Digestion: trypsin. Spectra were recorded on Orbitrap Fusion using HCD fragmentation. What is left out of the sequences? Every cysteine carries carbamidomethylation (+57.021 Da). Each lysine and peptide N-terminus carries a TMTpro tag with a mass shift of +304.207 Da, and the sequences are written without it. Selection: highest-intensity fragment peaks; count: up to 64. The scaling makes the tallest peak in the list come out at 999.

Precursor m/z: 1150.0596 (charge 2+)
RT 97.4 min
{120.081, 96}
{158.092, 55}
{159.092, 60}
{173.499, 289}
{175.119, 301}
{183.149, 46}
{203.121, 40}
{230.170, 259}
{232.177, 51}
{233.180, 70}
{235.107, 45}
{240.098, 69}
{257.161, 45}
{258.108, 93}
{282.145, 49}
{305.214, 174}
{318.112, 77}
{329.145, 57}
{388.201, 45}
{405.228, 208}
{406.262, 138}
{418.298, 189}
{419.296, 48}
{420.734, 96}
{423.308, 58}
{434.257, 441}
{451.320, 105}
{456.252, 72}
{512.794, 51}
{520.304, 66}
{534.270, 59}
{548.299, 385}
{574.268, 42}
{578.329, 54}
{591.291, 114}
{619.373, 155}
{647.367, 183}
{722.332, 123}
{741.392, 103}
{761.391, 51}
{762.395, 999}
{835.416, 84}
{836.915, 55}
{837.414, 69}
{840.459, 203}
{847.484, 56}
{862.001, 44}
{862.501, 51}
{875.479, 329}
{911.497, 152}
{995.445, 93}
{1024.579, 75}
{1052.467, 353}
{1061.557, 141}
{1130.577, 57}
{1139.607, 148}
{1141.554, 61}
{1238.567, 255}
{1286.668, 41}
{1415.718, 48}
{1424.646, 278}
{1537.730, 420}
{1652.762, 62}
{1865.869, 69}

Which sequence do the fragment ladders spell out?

The precursor ion at m/z 1150.0596 carries charge 2+, so its neutral mass is 2298.105 Da.

The y-ion series, read from the C-terminus, with a start of 19.018 (water plus a proton):
y1 175.119: +156.101 = R
y3 405.228: +230.109 = a gap that could be E + T, or M + V
y4 534.270: +129.042 = E
y5 591.291: +57.021 = G
y6 722.332: +131.041 = M
y7 835.416: +113.084 = L/I
y8 995.445: +160.029 = C(+57.02)
y9 1052.467: +57.022 = G
y11 1238.567: +186.100 = a gap that could be S + V
y12 1424.646: +186.079 = W
y13 1537.730: +113.084 = L/I
y14 1652.762: +115.032 = D
y16 1865.869: +213.107 = a gap that could be G + R, or N + V
Taking the last y ion from MH+ leaves 433.24 = E with the terminal +304.21

From the N-terminus, the b series, with one proton (1.007) as its origin:
b1 434.257: +433.250 = E with the terminal +304.21
b2 548.299: +114.042 = N
b3 647.367: +99.068 = V
b4 762.395: +115.028 = D
b5 875.479: +113.084 = L/I
b6 1061.557: +186.078 = W

The steps fix ENVDLW<186.100>GCLMGE<230.109>R, where a mass stands for residues that they leave open. Mass does not tell L from I, so L stands for either.

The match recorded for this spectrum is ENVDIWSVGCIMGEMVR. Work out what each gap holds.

Gap 186.100 -> SV (186.100)
Gap 230.109 -> MV (230.109)
Its calculated mass is 2298.113 Da, and the precursor gives 2298.105.

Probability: 0.99
Fragment assignments: 762.395 [b4]; 434.257 [b1]; 1537.730 [y13]; 548.299 [b2]; 1052.467 [y9]; 875.479 [b5]; 175.119 [y1]; 1424.646 [y12]; 1238.567 [y11]; 405.228 [y3]; 647.367 [b3]; 305.214 [whole tag]; 619.373 [a3]; 1061.557 [b6]; 406.262 [a1]; 722.332 [y6]; 591.291 [y5]; 995.445 [y8]; 835.416 [y7]; 318.112 [internal-MGE]; 1865.869 [y16]; 520.304 [a2]; 1652.762 [y14]; 1141.554 [precursor-NH3^2]; 159.092 [immonium W]; 534.270 [y4]; 329.145 [internal-NVD]; 1130.577 [b7-H2O]; 847.484 [a5]; 158.092 [y1-NH3]; 257.161 [y2-NH3]; 388.201 [y3-NH3]; 574.268 [y5-NH3]; 1286.668 [b9-H2O]